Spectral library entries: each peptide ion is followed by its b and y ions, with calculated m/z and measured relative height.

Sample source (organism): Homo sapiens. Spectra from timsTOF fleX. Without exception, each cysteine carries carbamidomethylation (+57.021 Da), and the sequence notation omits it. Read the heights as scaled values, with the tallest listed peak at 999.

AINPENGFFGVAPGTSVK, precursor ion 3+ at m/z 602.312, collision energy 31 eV
(696.331 863) (b7)
(705.357 923) (y14++)
(758.441 454) (y8)
(815.462 439) (y9)
(843.400 363) (b8)
(962.531 454) (y10)
(990.468 303) (b9)
(1047.489 863) (b10)
(1109.599 409) (y11)
(1146.558 999) (b11)

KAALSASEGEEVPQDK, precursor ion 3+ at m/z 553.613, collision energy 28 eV
(715.362 999) (y6)
(844.405 910) (y7)
(901.426 696) (y8)
(944.468 482) (b10)
(1030.469 678) (y9)
(1073.511 375) (b11)

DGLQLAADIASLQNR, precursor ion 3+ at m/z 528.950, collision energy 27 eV
(494.265 999) (y9++)
(784.384 193) (b8)
(897.468 648) (b9)
(916.485 421) (y8)
(968.505 228) (b10)
(987.522 736) (y9)
(1058.559 175) (y10)

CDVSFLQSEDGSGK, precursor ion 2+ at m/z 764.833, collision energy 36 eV
(807.348 556) (y8)
(850.376 255) (b7)
(920.432 90) (y9)
(937.408 83) (b8)
(1066.451 98) (b9)
(1067.500 999) (y10)
(1154.532 601) (y11)
(1253.601 503) (y12)

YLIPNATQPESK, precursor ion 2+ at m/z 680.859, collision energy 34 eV
(672.372 66) (b6)
(760.384 199) (y7)
(874.427 235) (y8)
(971.479 999) (y9)
(1084.563 265) (y10)

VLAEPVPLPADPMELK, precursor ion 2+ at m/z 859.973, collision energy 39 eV
(819.497 474) (b8)
(900.450 186) (y8)
(916.550 626) (b9)
(1102.614 898) (b11)
(1110.586 999) (y10)

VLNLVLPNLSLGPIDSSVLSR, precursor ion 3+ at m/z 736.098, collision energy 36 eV
(763.394 999) (y7)
(973.531 984) (y9)
(1030.553 823) (y10)
(1143.637 455) (y11)
(1233.757 558) (b12)
(1343.753 617) (y13)

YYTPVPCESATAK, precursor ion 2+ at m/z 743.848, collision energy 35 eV
(721.356 910) (b6)
(863.393 178) (y8)
(962.461 678) (y9)
(1010.429 196) (b8)
(1059.514 999) (y10)
(1160.562 749) (y11)
(1340.583 803) (b12)